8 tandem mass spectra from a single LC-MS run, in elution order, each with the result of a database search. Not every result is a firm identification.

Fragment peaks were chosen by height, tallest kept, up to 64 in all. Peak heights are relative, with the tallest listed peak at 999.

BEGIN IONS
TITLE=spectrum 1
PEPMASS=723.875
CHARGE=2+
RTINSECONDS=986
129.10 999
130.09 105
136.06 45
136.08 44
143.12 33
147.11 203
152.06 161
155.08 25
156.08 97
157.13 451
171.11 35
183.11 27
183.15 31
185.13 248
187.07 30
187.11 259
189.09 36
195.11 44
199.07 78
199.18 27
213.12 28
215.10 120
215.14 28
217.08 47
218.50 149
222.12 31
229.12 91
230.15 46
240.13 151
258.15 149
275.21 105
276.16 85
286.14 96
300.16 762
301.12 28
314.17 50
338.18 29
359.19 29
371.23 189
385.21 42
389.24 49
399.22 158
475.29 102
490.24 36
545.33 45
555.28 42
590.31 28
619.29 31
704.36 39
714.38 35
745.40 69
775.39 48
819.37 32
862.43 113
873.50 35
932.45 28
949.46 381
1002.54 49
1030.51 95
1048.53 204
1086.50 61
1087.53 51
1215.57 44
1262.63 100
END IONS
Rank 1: AIDVVSSANDAEKK
ID confidence: 99%
Share of listed intensity explained: 74%
Bond coverage: 11 of 13
Fragment ions: y_1-H2O 129.10, y_1-NH3 130.09, y_1 147.11, a_2 157.13, b_2 185.13, DA internal 187.07, VS internal 187.11, DV internal 215.10, ID internal 229.12, EK-CO internal 230.15, EK-H2O internal 240.13, EK internal 258.15, y_2 275.21, b_3 300.16, DVV internal 314.17, a_4 371.23, b_4 399.22, y_4 475.29, y_5 590.31, y_6 704.36, y_7 775.39, y_8 862.43, y_9 949.46, y_10-H2O 1030.51, y_10 1048.53, y_12 1262.63

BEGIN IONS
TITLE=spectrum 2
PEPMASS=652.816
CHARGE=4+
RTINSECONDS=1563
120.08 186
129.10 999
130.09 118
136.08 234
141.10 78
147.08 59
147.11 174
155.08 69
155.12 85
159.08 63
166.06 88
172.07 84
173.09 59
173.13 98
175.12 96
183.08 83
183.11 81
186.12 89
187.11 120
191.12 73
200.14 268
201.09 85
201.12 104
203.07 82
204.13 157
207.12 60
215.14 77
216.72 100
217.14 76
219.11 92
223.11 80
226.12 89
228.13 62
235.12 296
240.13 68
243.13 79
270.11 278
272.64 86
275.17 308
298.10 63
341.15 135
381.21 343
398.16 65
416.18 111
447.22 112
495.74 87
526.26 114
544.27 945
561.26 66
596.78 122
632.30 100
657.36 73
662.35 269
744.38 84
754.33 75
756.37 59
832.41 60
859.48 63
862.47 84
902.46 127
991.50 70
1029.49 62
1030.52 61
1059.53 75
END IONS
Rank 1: (ac)-ASDPHQGGRLEDMAAKGTSIPGDAGK
ID confidence: 90%
Share of listed intensity explained: 49%
Bond coverage: 10 of 25
Fragment ions: y_1-H2O 129.10, y_1-NH3 130.09, y_1 147.11, a_2 173.09, b_2-H2O 183.08, y_2-H2O 186.12, y_2-NH3 187.11, b_2 201.09, y_2 204.13, PGD internal 270.11, y_6++ 272.64, y_3 275.17, b_3-H2O 298.10, PGDA internal 341.15, y_5 447.22, y_6-H2O 526.26, y_6 544.27, y_7 657.36, y_8 744.38, b_14++ 754.33, y_10 902.46

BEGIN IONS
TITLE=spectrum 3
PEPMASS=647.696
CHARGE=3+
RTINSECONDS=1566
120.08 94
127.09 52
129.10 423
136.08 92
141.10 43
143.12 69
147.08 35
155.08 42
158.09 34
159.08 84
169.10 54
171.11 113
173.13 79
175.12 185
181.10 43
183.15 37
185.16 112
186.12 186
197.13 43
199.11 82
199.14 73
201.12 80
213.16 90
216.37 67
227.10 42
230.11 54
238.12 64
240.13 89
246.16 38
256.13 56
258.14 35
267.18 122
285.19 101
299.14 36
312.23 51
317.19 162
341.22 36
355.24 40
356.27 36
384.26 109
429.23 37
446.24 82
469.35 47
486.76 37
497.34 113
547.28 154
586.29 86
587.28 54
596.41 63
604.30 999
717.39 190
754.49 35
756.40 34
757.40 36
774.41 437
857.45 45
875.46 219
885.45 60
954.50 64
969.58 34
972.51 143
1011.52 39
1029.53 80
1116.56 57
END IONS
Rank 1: GKVVIVTGASGPTGIGTEAAR
ID confidence: 99%
Share of listed intensity explained: 82%
Bond coverage: 17 of 20
Fragment ions: GP-CO internal 127.09, GI-CO internal 143.12, GP internal 155.08, y_1-NH3 158.09, TG internal 159.08, b_2-NH3 169.10, GI internal 171.11, VT-CO internal 173.13, y_1 175.12, PT-H2O internal 181.10, VI-CO internal 185.16, b_2 186.12, PT internal 199.11, VV internal 199.14, VT internal 201.12, VI internal 213.16, TGA internal 230.11, GPT-H2O internal 238.12, VTG-H2O internal 240.13, y_2 246.16, GPT internal 256.13, VTG internal 258.14, b_3-H2O 267.18, b_3 285.19, VVI internal 312.23, y_3 317.19, b_4 384.26, y_9-H2O++ 429.23, y_4 446.24, a_5 469.35, y_10++ 486.76, b_5 497.34, y_5 547.28, y_6-H2O 586.29, y_6-NH3 587.28, b_6 596.41, y_6 604.30, y_7 717.39, y_8-H2O 756.40, y_8 774.41, y_9-H2O 857.45, y_9 875.46, y_10-H2O 954.50, b_11 969.58, y_10 972.51, y_11-H2O 1011.52, y_11 1029.53, y_12 1116.56

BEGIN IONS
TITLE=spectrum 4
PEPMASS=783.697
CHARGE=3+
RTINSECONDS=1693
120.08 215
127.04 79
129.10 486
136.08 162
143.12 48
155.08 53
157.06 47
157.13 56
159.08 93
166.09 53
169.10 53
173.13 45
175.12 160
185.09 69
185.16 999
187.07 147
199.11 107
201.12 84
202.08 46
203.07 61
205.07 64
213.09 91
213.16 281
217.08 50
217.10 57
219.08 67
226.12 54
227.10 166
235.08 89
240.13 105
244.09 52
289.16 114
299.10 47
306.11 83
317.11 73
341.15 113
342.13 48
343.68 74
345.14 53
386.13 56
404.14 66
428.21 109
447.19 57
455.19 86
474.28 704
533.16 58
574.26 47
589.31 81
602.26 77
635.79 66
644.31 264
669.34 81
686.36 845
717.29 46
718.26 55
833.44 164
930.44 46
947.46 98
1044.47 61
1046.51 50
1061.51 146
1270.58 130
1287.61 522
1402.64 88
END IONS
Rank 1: VISDNSM(ox)ALDPENNFPDGKNR
ID confidence: 99%
Share of listed intensity explained: 70%
Bond coverage: 8 of 20
Fragment ions: imm(F) 120.08, IS-CO internal 173.13, y_1 175.12, DP-CO internal 185.09, a_2 185.16, PE-CO internal 199.11, IS internal 201.12, NS internal 202.08, SD internal 203.07, DP internal 213.09, b_2 213.16, M(ox)A internal 219.08, PE internal 227.10, SM(ox) internal 235.08, EN internal 244.09, y_2 289.16, SDN-H2O internal 299.10, SM(ox)A internal 306.11, SDN internal 317.11, PEN internal 341.15, y_6++ 343.68, SDNS internal 404.14, M(ox)ALD internal 447.19, PENN internal 455.19, y_4 474.28, y_5 589.31, PENNF internal 602.26, y_11-NH3++ 635.79, y_11++ 644.31, y_6-NH3 669.34, y_6 686.36, y_8-NH3 930.44, b_10-H2O 1044.47, y_9 1061.51, y_11 1287.61

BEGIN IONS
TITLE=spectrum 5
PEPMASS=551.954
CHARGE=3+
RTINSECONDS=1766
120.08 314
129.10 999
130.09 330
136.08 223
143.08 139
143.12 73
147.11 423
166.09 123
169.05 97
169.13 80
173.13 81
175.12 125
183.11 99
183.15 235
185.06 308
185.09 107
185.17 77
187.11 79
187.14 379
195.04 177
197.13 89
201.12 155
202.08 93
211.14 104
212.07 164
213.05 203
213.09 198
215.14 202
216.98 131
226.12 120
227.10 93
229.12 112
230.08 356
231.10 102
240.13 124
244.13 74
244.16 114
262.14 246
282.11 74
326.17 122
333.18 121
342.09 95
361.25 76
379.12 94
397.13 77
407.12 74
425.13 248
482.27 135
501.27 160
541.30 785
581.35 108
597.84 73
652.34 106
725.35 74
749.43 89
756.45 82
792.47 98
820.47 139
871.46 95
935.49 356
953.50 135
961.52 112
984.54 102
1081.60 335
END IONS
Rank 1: DNETIPLDRVPAADK
ID confidence: 99%
Share of listed intensity explained: 46%
Bond coverage: 9 of 14
Fragment ions: y_1-H2O 129.10, y_1-NH3 130.09, y_1 147.11, a_2 202.08, b_2-H2O 212.07, b_2-NH3 213.05, b_2 230.08, PAA internal 240.13, y_2-H2O 244.13, y_2 262.14, PLD internal 326.17, y_3 333.18, b_3-NH3 342.09, PLDR internal 482.27, y_5 501.27, y_10++ 541.30, y_11++ 597.84, b_12-H2O++ 652.34, y_8 871.46, y_9 984.54, y_10 1081.60

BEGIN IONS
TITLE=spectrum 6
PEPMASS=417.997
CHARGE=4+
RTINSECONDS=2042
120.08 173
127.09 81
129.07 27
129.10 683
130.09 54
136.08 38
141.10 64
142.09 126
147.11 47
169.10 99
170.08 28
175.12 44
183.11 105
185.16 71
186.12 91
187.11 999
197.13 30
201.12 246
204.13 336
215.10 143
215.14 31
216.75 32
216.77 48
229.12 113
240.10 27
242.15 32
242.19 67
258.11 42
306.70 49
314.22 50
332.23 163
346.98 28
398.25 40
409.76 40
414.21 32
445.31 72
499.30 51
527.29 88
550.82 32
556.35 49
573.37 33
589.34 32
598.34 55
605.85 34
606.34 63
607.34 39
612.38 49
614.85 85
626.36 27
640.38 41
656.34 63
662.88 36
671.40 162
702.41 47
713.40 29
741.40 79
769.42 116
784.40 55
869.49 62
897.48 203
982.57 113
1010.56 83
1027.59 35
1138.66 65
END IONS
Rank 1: IDVLQREIEQLKGK
ID confidence: 99%
Share of listed intensity explained: 63%
Bond coverage: 10 of 13
Fragment ions: y_1-H2O 129.10, y_1-NH3 130.09, y_1 147.11, y_2-H2O 186.12, y_2-NH3 187.11, a_2 201.12, y_2 204.13, DV internal 215.10, b_2 229.12, EQ-H2O internal 240.10, LQ internal 242.15, LK internal 242.19, EQ internal 258.11, y_3-H2O 314.22, y_3 332.23, LQR internal 398.25, QRE internal 414.21, y_4 445.31, LQRE internal 527.29, y_9++ 550.82, y_5-NH3 556.35, y_5 573.37, y_10-H2O++ 605.85, y_10-NH3++ 606.34, y_10++ 614.85, y_11-NH3++ 662.88, y_11++ 671.40, y_6 702.41

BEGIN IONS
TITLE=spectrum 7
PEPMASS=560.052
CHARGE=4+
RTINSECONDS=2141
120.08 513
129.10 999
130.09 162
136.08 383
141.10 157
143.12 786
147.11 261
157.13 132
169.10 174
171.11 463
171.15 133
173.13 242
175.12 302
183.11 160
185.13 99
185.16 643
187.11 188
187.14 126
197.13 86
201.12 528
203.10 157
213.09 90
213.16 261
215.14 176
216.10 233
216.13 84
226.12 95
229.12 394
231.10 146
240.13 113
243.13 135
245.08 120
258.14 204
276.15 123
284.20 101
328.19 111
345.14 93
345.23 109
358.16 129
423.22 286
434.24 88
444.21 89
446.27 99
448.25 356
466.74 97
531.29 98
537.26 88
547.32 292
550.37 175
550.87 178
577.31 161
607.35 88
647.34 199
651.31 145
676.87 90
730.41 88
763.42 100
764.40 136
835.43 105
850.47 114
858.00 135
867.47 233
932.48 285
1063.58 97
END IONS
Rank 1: KHISDVGQQLIEDNIVSVSR
ID confidence: 60%
Fragment ions: y_1 175.12, y_4 448.25, y_5 547.32
Likely co-fragmented peptide: AVLVTENVDKAIFEK, charge 3, m/z 559.31; its peaks: y_1 147.11, b_2 171.11, y_2 276.15, b_3 284.20, y_3 423.22, y_5 607.35, y_7 850.47, y_9 1063.58

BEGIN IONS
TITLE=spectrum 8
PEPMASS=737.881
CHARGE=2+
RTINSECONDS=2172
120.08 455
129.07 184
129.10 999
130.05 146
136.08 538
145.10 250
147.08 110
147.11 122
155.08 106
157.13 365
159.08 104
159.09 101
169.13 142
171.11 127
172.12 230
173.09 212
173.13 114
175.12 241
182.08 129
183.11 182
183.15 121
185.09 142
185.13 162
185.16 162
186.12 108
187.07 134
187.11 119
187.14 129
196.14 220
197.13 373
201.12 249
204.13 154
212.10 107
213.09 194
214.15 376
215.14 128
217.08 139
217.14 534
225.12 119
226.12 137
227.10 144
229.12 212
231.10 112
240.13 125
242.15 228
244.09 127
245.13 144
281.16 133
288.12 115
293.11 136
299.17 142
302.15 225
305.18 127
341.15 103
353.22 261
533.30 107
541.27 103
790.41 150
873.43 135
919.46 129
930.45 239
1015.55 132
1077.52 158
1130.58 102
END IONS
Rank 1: QIGVFGPNEDLTGK
ID confidence: 99%
Share of listed intensity explained: 31%
Bond coverage: 9 of 13
Fragment ions: imm(F) 120.08, y_1-H2O 129.10, y_1 147.11, y_2-H2O 186.12, y_2-NH3 187.11, y_2 204.13, a_2 214.15, b_2-NH3 225.12, b_2 242.15, b_3-H2O 281.16, b_3 299.17, y_3 305.18, PNE internal 341.15, y_5 533.30, y_8 873.43, y_9 930.45, y_10 1077.52

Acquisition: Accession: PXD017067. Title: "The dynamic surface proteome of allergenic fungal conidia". The study profiles surface-exposed and secreted proteins of allergenic fungal conidia by trypsin shaving, comparing the Aspergillus fumigatus surface proteome across growth temperatures and germination stages, and extends the comparison to Alternaria alternata, Penicillium rubens and Cladosporium herbarum. Sample details: organism: Alternaria alternata; material: resting conidia. The sample was digested using trypsin. Spectra from Q Exactive.